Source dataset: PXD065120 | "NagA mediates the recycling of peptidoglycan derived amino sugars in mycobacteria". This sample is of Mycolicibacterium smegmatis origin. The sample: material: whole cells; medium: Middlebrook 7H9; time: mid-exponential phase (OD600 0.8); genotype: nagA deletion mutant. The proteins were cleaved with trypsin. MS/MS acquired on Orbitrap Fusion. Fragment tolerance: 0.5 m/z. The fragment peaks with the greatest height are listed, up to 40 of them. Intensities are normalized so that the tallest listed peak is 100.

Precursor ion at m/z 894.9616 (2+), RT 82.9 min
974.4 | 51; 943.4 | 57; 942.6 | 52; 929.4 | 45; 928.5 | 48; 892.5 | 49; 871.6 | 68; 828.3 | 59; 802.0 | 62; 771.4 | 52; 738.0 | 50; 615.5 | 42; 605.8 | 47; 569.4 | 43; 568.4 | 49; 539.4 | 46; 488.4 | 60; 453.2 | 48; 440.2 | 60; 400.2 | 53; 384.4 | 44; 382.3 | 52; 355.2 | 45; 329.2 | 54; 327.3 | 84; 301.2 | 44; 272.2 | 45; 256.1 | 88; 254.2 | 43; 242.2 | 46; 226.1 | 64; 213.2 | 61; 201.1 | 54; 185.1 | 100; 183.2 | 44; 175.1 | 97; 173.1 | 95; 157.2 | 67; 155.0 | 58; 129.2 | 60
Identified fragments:
175.1 y1
488.4 y4
892.5 y8
201.1 b2
272.2 b3
329.2 b4
254.2 b3-H2O
173.1 a2
Best candidate: ISAGLAAEALGAM(+15.99)EEALR
Est. probability: 0.90
Mods: oxidation on M13 | Molecular formula: C75H129N21O27S | Theoretical neutral mass: 1787.9087 Da | Cleavages seen: 6 of 17 | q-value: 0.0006 | Protein match: Acyl-CoA dehydrogenase domain protein (MSMEG_6512, A0R6D7) | Protein positions: 226-243 | Species: Mycolicibacterium smegmatis | Neutral mass: 1787.909 Da | Order not fixed by the main ion series: I1-S2, L5-L10, G11-E14, E15-L17